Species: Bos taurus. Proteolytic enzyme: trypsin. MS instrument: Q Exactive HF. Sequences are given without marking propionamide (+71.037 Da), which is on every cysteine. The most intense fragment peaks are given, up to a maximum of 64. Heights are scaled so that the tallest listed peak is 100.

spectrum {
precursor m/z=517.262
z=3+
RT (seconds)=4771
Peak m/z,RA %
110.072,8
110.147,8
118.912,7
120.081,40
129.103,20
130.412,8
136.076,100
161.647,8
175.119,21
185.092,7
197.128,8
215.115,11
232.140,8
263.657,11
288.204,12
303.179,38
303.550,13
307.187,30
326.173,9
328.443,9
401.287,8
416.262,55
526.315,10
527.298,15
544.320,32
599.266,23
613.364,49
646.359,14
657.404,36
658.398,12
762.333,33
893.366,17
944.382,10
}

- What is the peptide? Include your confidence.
  DPDTGLYMLQLAGR
Match probability: 99%
Lower-ranked matches: none

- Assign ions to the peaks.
  136.076 = imm Y; 175.119 = y1; 185.092 = a2; 215.115 = y2-NH3; 232.140 = y2; 303.179 = y3; 416.262 = y4; 527.298 = y5-NH3; 544.320 = y5; 599.266 = b6; 657.404 = y6; 762.333 = b7; 893.366 = b8